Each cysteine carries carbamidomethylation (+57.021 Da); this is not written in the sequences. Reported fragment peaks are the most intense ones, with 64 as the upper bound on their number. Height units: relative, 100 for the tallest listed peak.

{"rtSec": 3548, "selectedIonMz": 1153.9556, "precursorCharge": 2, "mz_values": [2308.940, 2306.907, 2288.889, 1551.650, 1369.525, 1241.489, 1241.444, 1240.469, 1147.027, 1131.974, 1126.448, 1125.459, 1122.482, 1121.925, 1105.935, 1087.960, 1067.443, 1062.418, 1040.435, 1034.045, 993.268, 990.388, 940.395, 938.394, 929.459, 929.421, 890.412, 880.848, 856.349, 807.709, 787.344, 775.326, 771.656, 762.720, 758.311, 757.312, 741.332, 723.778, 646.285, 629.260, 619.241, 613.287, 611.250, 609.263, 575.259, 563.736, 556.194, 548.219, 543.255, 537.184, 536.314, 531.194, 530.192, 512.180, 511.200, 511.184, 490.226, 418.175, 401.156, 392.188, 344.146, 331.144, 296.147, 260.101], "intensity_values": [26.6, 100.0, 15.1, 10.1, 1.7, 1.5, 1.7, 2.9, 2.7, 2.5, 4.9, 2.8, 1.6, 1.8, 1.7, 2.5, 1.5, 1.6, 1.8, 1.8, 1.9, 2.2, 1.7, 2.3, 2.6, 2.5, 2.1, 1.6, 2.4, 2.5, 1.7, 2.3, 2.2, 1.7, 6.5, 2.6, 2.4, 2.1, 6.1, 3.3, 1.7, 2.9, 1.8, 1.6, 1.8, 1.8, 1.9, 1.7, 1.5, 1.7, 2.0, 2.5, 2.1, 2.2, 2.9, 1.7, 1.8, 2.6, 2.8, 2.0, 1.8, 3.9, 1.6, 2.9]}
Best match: QMASEVEYEDGPDDEGNM(+15.99)FK, 99%
Error: -1.1 ppm
Intensity explained: 51%
Bonds covered: 10 of 19
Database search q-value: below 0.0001
Source protein: Cytochrome c1, heme protein, mitochondrial (cyt1, O59680)
Location: 128-147
Precursor neutral mass: 2305.897 Da
Stretches of unproven order: Q1-A3, G11-D13, E15-K20
Matched peaks: p 2306.907, b7-17 758.311, b6 646.285, b3 331.144, b6-17 629.260, y11 1240.469, y10 1125.459, b4-17 401.156, b4 418.175, b7-18 757.312, y7 856.349, y6 741.332, b7 775.326, b8 938.394, b5-17 530.192, y12 1369.525, y15^2+ 880.848, b9 1067.443

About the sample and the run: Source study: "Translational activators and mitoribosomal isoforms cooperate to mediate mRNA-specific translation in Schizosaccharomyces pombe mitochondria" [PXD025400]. Species: Schizosaccharomyces pombe 927. Sample conditions: material: mitochondria; extract: anti-cMyc immunoprecipitate. Enzymatic digestion was performed using trypsin. Data acquired on timsTOF Pro.